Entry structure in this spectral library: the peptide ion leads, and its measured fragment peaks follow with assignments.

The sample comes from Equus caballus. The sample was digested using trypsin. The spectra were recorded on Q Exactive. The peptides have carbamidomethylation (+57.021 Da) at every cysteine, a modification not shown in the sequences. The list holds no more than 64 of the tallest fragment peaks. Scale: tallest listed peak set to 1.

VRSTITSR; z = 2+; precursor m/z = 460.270
-----
    175.119 ... 1.00 (y1)
    664.362 ... 0.94 (y6)
    239.150 ... 0.82 (b2-NH3)
    115.087 ... 0.55
    217.082 ... 0.43
    112.087 ... 0.41 (immonium R-NH3)
    158.092 ... 0.36 (y1-NH3)
    803.438 ... 0.32 (y7-NH3)
    146.060 ... 0.31
    129.102 ... 0.28
    557.341 ... 0.28 (b5)
    650.335 ... 0.27
    245.124 ... 0.27 (y2-NH3)
    226.119 ... 0.26
    181.061 ... 0.26
    438.256 ... 0.24
    444.257 ... 0.23 (b4)
    451.264 ... 0.23 (prec-H2O(2+))
    517.310 ... 0.23
    529.346 ... 0.22 (a5)
    116.071 ... 0.22
    173.129 ... 0.21
    102.055 ... 0.21
    346.172 ... 0.19 (y3-NH3)
    113.071 ... 0.19
    363.198 ... 0.17 (y3)
    763.430 ... 0.17
    577.331 ... 0.17 (y5)
    410.735 ... 0.15 (y7(2+))
    402.223 ... 0.15 (y7-NH3(2+))
    199.071 ... 0.15
    256.177 ... 0.15 (b2)
    658.388 ... 0.14 (b6)
    189.087 ... 0.14 (internal-ST)
    130.086 ... 0.14
    717.425 ... 0.13 (a7)
    147.113 ... 0.13
    646.353 ... 0.12 (y6-H2O)
    167.055 ... 0.12
    142.098 ... 0.12
    640.379 ... 0.12 (b6-H2O)
    136.076 ... 0.12
    185.103 ... 0.11
    239.095 ... 0.11
    234.145 ... 0.11
    284.160 ... 0.11
    198.124 ... 0.10
    335.192 ... 0.10
    745.420 ... 0.10 (b7)
    630.393 ... 0.10 (a6)
    215.139 ... 0.10 (internal-TI)
    476.284 ... 0.09 (y4)
    130.061 ... 0.09
    197.128 ... 0.09 (internal-TI-H2O)
    299.062 ... 0.09
    172.060 ... 0.09
    402.282 ... 0.09
    262.151 ... 0.09 (y2)
    171.077 ... 0.08 (internal-ST-H2O)
    245.077 ... 0.08
    225.043 ... 0.08
    614.362 ... 0.08
    202.119 ... 0.08
    620.335 ... 0.07
-----
Estimated confidence: near certain, 99%

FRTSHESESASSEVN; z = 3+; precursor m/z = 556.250
-----
    133.061 ... 1.00 (y1)
    522.231 ... 0.44 (b9-H2O(2+))
    487.720 ... 0.33 (b8(2+))
    791.389 ... 0.32
    178.065 ... 0.32
    531.237 ... 0.32 (b9(2+))
    575.315 ... 0.31
    102.055 ... 0.25 (immonium E)
    175.119 ... 0.24
    690.342 ... 0.22
    478.715 ... 0.22 (b8-H2O(2+))
    423.199 ... 0.22 (b7(2+))
    133.043 ... 0.21
    601.265 ... 0.19 (b11-H2O(2+))
    199.072 ... 0.18 (internal-ES-H2O)
    379.684 ... 0.17 (b6(2+))
    635.775 ... 0.16
    129.102 ... 0.16
    566.754 ... 0.15 (b10(2+))
    139.050 ... 0.15
    136.076 ... 0.14
    375.199 ... 0.14
    331.198 ... 0.13
    157.097 ... 0.13
    217.082 ... 0.13 (internal-ES)
    120.081 ... 0.13 (immonium F)
    629.317 ... 0.12 (b5)
    232.129 ... 0.11 (y2)
    357.250 ... 0.11
    501.304 ... 0.11
    414.193 ... 0.11 (b7-H2O(2+))
    110.072 ... 0.10 (immonium H)
    758.360 ... 0.10 (b6)
    610.268 ... 0.10 (b11(2+))
    286.104 ... 0.09 (internal-SES-H2O)
    304.114 ... 0.09 (internal-SES)
    159.077 ... 0.09 (internal-SA)
    161.038 ... 0.09
    147.113 ... 0.09
    951.417 ... 0.08
    185.092 ... 0.08
    215.103 ... 0.08 (y2-NH3)
    130.050 ... 0.08
    488.283 ... 0.07
    116.035 ... 0.07 (y1-NH3)
    141.066 ... 0.07 (internal-SA-H2O)
    543.752 ... 0.07
    644.779 ... 0.07 (b12-H2O(2+))
    116.017 ... 0.06
    974.431 ... 0.06 (b8)
    183.150 ... 0.06
    315.162 ... 0.06 (b5(2+))
    513.727 ... 0.06
    321.070 ... 0.06
    845.387 ... 0.06 (b7)
    171.077 ... 0.06
    158.092 ... 0.06
    473.722 ... 0.06
    1132.502 ... 0.06 (b10)
    157.061 ... 0.06
    179.048 ... 0.05
    213.033 ... 0.04
    183.113 ... 0.03
-----
Estimated confidence: near certain, 99%

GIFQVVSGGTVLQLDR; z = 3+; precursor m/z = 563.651
-----
    120.081 ... 1.00 (immonium F)
    644.373 ... 0.48 (b6)
    143.118 ... 0.42 (a2)
    129.102 ... 0.42
    175.119 ... 0.39 (y1)
    531.289 ... 0.35 (y4)
    276.134 ... 0.33 (internal-FQ)
    261.123 ... 0.22
    233.128 ... 0.19
    136.076 ... 0.18
    403.230 ... 0.18 (y3)
    147.113 ... 0.17
    110.072 ... 0.13
    304.174 ... 0.13
    203.139 ... 0.12
    171.113 ... 0.12 (b2)
    165.102 ... 0.12
    1045.565 ... 0.11 (b11)
    375.202 ... 0.11 (internal-FQV)
    171.149 ... 0.10 (internal-VV-CO)
    130.086 ... 0.10
    743.440 ... 0.09 (y6)
    200.139 ... 0.09 (internal-QV-CO)
    101.071 ... 0.09 (immonium Q)
    183.113 ... 0.08 (internal-TV-H2O)
    303.170 ... 0.08
    242.150 ... 0.08 (internal-LQ)
    185.165 ... 0.08 (internal-VL-CO)
    129.066 ... 0.07
    273.119 ... 0.07 (y2-NH3)
    285.119 ... 0.07
    114.091 ... 0.07
    741.207 ... 0.07
    374.206 ... 0.06
    507.245 ... 0.06
    249.159 ... 0.06
    277.154 ... 0.06
    1027.553 ... 0.06 (b11-H2O)
    199.144 ... 0.06 (internal-VV)
    514.263 ... 0.06 (y4-NH3)
    408.268 ... 0.06
    228.134 ... 0.06 (internal-QV)
    290.146 ... 0.06 (y2)
    384.188 ... 0.05
    158.092 ... 0.05 (y1-NH3)
    260.196 ... 0.05
    235.108 ... 0.05
    127.087 ... 0.05
    173.128 ... 0.05 (internal-TV-CO)
    197.128 ... 0.05
    386.202 ... 0.04 (y3-NH3)
    452.171 ... 0.04
    233.165 ... 0.04
    229.118 ... 0.04 (internal-LD)
    207.113 ... 0.04
    243.117 ... 0.04
    225.123 ... 0.04
    513.279 ... 0.04 (y4-H2O)
    170.096 ... 0.04
    187.108 ... 0.04 (internal-VS)
    213.159 ... 0.04 (internal-VL)
    131.118 ... 0.03
    115.087 ... 0.03
    201.123 ... 0.03 (internal-TV)
-----
Estimated confidence: near certain, 99%

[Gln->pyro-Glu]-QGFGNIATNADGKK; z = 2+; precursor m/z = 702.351
-----
    120.081 ... 1.00 (immonium F)
    804.421 ... 0.56 (y8)
    129.102 ... 0.44 (y1-H2O)
    316.129 ... 0.37 (b3)
    332.229 ... 0.32 (y3)
    733.384 ... 0.30 (y7)
    487.194 ... 0.29 (b5)
    442.172 ... 0.29
    288.134 ... 0.27 (a3)
    110.072 ... 0.25
    373.151 ... 0.25 (b4)
    319.140 ... 0.24 (internal-FGN)
    600.278 ... 0.22 (b6)
    136.076 ... 0.18
    147.113 ... 0.17 (y1)
    186.124 ... 0.17 (internal-GK)
    172.072 ... 0.15 (internal-GN)
    240.135 ... 0.13
    917.504 ... 0.13 (y9)
    127.050 ... 0.12
    200.140 ... 0.11
    447.256 ... 0.10 (y4)
    632.336 ... 0.10 (y6)
    786.408 ... 0.09 (y8-H2O)
    555.255 ... 0.09
    518.293 ... 0.08 (y5)
    217.082 ... 0.08
    205.097 ... 0.07 (internal-GF)
    201.123 ... 0.07
    130.086 ... 0.07 (y1-NH3)
    430.242 ... 0.07
    287.135 ... 0.07 (internal-ATN)
    387.203 ... 0.06
    283.140 ... 0.06
    459.198 ... 0.06 (a5)
    216.098 ... 0.06 (internal-TN)
    319.166 ... 0.05
    284.172 ... 0.04
-----
Estimated confidence: near certain, 99%